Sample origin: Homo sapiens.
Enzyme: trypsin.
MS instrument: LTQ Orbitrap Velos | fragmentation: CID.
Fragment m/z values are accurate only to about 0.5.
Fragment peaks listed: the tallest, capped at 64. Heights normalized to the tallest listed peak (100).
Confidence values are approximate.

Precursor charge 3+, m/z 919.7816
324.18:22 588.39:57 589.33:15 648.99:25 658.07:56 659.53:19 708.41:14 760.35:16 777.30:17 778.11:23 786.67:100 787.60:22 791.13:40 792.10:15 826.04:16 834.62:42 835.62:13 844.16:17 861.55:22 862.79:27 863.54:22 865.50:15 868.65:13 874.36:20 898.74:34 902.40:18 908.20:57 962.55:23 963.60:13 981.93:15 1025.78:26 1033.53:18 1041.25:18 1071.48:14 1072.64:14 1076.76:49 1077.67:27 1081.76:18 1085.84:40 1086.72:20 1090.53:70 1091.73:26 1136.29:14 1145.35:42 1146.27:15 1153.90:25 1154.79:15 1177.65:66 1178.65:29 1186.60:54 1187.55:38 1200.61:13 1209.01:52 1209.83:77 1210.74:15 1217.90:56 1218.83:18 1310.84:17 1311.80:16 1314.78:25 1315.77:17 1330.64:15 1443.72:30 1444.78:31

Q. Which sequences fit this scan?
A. HWQQQSYLDSGIHSGATTTAPSLSGK (confidence 0.99)

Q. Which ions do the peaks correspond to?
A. b2 = 324.18, y6 = 588.39, y14²⁺ = 658.07, y7 = 659.53, b5 = 708.41, y8 = 760.35, b6-H2O or y17-H2O²⁺ = 777.30, y17²⁺ = 786.67, b13²⁺ = 791.13, b14²⁺ = 834.62, y18²⁺ = 844.16, y9 = 861.55, y25³⁺ = 874.36, b16²⁺ = 898.74, y10 = 962.55, y10 M+1 = 963.60, y20²⁺ = 981.93, y21²⁺ = 1025.78, y11 = 1033.53, b19-H2O²⁺ = 1041.25, b8 = 1071.48, b20-H2O²⁺ = 1076.76, b20²⁺ = 1085.84, y12 = 1090.53, y23²⁺ = 1153.90, y13 or b22²⁺ = 1177.65, b9 = 1186.60, b9 M+1 = 1187.55, y24²⁺ = 1217.90, y25²⁺ = 1310.84, y14 = 1314.78, y14 M+1 = 1315.77, b11 = 1330.64, b12 = 1443.72, b12 M+1 = 1444.78

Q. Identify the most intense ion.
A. Ion: y17²⁺. m/z: 786.67. Corresponds to the last 17 residues (SGIHSGATTTAPSLSGK), charge 2+.

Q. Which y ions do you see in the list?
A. y6, y7, y8, y9, y10, y11, y12, y14, y17, y18, y20, y21, y23, y24 and y25.

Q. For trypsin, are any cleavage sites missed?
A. There are none.